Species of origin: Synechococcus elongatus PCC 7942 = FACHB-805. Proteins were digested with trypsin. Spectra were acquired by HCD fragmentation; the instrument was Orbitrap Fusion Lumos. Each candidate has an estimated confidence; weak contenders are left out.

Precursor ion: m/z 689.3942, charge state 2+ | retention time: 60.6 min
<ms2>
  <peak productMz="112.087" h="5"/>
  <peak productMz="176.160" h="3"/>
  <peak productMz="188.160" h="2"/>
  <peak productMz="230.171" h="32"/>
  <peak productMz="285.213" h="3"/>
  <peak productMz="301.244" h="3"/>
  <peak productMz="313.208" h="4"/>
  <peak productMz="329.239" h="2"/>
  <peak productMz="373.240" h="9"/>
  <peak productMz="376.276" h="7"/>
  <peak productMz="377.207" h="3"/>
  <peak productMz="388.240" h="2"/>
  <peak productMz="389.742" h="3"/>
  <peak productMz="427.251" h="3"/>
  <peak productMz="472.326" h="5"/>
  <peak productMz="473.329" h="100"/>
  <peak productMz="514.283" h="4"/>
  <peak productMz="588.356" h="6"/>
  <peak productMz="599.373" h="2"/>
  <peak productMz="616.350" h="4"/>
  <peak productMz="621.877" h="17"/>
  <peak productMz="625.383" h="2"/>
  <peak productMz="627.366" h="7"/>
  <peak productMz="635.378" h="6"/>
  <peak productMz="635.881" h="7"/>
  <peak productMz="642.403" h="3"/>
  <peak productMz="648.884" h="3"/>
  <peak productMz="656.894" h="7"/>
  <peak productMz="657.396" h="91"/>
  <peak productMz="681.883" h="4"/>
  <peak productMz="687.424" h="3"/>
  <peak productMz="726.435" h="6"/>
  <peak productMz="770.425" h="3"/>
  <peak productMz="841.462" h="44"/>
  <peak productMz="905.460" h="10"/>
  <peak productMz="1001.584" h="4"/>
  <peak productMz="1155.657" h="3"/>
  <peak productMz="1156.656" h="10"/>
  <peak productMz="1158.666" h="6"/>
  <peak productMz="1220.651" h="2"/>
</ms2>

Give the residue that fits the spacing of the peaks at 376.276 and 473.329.
The gap amounts to 97.053; the matching residue is proline (P) at residue mass 97.053.

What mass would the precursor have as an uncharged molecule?
The value is 1376.774 Da, the product of (m/z − 1.00728) and 2.

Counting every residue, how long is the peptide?
It contains 8 residues.

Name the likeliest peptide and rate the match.
(+229.16)-M(+15.99)NSLVDPK(+229.16) (firm, 99%)

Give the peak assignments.
tag ion 230.171, y1 376.276, b1 377.207, b2-CH4SO 427.251, y2 473.329, b3-CH4SO 514.283, y3 588.356, b4-CH4SO 627.366, prec-CH4SO++ 657.396, y4 687.424, b5-CH4SO 726.435, b6-CH4SO 841.462, b6 905.460, y7 1001.584

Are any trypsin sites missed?
No missed cleavages.

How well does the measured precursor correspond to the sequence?
We calculate m/z 689.3942, so the error is -0.1 ppm.